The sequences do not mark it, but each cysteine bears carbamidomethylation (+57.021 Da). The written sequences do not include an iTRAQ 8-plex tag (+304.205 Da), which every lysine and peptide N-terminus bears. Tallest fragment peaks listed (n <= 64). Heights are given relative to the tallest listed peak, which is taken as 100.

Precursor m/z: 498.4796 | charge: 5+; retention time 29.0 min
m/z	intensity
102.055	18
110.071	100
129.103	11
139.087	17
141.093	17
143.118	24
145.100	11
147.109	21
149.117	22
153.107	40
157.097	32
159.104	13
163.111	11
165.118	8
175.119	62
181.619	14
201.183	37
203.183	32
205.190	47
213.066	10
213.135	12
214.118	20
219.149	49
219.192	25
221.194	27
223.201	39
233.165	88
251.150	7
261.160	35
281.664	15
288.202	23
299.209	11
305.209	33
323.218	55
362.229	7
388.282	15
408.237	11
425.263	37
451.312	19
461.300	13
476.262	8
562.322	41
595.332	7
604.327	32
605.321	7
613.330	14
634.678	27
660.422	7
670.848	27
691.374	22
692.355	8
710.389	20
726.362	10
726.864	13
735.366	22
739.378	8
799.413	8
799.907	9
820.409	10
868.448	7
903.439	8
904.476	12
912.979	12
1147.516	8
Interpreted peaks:
175.119: y1+ +R
288.202: y2+ +L
425.263: y3+ +H
213.135: y3++
562.322: y4+ +H
281.664: y4++
820.409: y6+ +EE
799.413: y10++
912.979: y13++ +GGI
408.237: y3-NH3+
903.439: y7-H2O+
1147.516: y9-H2O+
904.476: y13-NH3++
214.118: internal-VGG
102.055: Imm-E
110.071: Imm-H
799.907: y10++ 13C
ID: LFVGGIKEDTEEHHLR (prob. 0.50); or IFVGGIKEDTEEHHLR (prob. 0.50)

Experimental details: The sample under study is from Capra hircus. Digestion was done with trypsin. Spectra from Q Exactive HF.